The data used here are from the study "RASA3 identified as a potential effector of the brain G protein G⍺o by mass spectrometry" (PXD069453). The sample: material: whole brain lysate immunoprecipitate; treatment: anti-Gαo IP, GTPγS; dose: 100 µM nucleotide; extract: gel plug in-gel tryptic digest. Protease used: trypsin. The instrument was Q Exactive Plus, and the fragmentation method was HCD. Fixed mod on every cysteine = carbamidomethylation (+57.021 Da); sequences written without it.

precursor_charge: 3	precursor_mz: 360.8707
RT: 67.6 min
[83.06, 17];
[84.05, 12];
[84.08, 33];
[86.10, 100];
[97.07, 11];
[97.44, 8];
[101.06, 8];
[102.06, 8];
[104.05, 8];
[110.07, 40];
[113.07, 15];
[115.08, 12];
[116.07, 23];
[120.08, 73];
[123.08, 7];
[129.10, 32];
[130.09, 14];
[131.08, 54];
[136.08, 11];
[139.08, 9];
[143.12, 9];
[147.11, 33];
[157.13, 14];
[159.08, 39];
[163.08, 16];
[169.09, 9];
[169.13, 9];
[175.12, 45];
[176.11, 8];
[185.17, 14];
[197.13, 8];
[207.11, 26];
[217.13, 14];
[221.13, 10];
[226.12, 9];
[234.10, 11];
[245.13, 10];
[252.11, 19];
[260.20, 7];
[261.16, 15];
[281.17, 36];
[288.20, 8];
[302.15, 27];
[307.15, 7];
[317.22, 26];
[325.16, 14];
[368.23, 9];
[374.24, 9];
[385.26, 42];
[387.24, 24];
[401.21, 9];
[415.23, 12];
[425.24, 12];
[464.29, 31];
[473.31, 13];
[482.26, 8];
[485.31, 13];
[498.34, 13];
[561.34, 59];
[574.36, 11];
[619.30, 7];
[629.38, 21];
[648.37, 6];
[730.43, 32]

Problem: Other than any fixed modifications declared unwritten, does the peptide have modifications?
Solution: No reportable modification.

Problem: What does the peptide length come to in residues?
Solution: Length: 10 residues.

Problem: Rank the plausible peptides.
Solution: VGGHTMLPIR - 99%

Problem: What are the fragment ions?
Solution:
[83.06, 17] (unknown);
[84.05, 12] (unknown);
[84.08, 33] (unknown);
[86.10, 100] (immonium L/I);
[97.07, 11] (unknown);
[97.44, 8] (unknown);
[101.06, 8] (unknown);
[102.06, 8] (unknown);
[104.05, 8] (immonium M);
[110.07, 40] (immonium H);
[113.07, 15] (unknown);
[115.08, 12] (unknown);
[116.07, 23] (unknown);
[120.08, 73] (unknown);
[123.08, 7] (unknown);
[129.10, 32] (a2);
[130.09, 14] (unknown);
[131.08, 54] (unknown);
[136.08, 11] (unknown);
[139.08, 9] (unknown);
[143.12, 9] (unknown);
[147.11, 33] (unknown);
[157.13, 14] (unknown);
[159.08, 39] (unknown);
[163.08, 16] (unknown);
[169.09, 9] (unknown);
[169.13, 9] (unknown);
[175.12, 45] (y1);
[176.11, 8] (unknown);
[185.17, 14] (unknown);
[197.13, 8] (unknown);
[207.11, 26] (unknown);
[217.13, 14] (unknown);
[221.13, 10] (unknown);
[226.12, 9] (unknown);
[234.10, 11] (unknown);
[245.13, 10] (unknown);
[252.11, 19] (int GGH);
[260.20, 7] (unknown);
[261.16, 15] (unknown);
[281.17, 36] (unknown);
[288.20, 8] (y2);
[302.15, 27] (unknown);
[307.15, 7] (unknown);
[317.22, 26] (unknown);
[325.16, 14] (unknown);
[368.23, 9] (y3-NH3);
[374.24, 9] (unknown);
[385.26, 42] (y3);
[387.24, 24] (unknown);
[401.21, 9] (unknown);
[415.23, 12] (unknown);
[425.24, 12] (y7-H2O²⁺);
[464.29, 31] (unknown);
[473.31, 13] (unknown);
[482.26, 8] (y9-H2O²⁺);
[485.31, 13] (unknown);
[498.34, 13] (y4);
[561.34, 59] (unknown);
[574.36, 11] (unknown);
[619.30, 7] (unknown);
[629.38, 21] (y5);
[648.37, 6] (unknown);
[730.43, 32] (y6)